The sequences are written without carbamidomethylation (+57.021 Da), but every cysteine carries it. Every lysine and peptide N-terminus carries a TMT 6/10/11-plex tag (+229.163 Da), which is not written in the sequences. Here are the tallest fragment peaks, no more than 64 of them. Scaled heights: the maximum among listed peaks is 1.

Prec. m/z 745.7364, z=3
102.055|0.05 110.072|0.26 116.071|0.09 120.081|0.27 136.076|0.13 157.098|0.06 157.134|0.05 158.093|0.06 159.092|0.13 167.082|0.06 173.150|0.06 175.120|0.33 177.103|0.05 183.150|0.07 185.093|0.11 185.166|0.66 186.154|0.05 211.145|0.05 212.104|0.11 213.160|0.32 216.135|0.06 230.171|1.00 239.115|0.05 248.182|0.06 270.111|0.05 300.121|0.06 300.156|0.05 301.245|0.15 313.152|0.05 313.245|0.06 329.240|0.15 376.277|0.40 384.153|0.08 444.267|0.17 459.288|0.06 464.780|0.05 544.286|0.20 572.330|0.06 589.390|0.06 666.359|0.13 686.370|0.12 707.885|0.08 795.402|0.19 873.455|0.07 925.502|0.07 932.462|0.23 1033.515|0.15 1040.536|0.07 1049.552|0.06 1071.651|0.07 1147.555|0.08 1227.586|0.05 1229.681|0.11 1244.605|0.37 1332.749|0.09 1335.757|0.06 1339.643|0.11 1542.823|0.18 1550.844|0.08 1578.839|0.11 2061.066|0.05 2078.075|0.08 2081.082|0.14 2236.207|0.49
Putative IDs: {"VDQNWYEGKIPGTNR": 0.99}
Mods: only the fixed ones | Chemical formula: C94[13C]8H157N25[15N]2O29 | Precursor error: +1.1 ppm | Share of listed intensity explained: 31% | Backbone bonds with an ion: 8 of 14 | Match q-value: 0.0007 | Protein match: Sorbin and SH3 domain-containing protein 2 (SORBS2, O94875) | Taxon: Homo sapiens
Ions assigned:
mz,ion
230.171,tag ion
175.120,y1
544.286,y5
444.267,b2
329.240,b1
301.245,a1
136.076,imm. Y
159.092,imm. W
686.370,b4
1578.839,b9
1550.844,a9
1071.651,y8
158.093,y1-17
572.330,b3
102.055,imm. E

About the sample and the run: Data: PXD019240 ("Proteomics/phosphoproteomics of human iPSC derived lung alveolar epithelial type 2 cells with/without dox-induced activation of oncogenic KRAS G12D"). Organism of origin: Homo sapiens. Recorded for this sample: strain: iPSC line with NKX2-1 GFP and SFTPC tdTomato reporters; material: iPSC-derived alveolar epithelial type 2 cells; genotype: doxycycline-inducible KRAS G12D in AAVS1; extract: whole proteome; tmt mix: doxycycline vs vehicle. For digestion, trypsin was used. Instrument of acquisition: Q Exactive HF-X. The software merged each recognised isotope cluster into one peak at charge 1.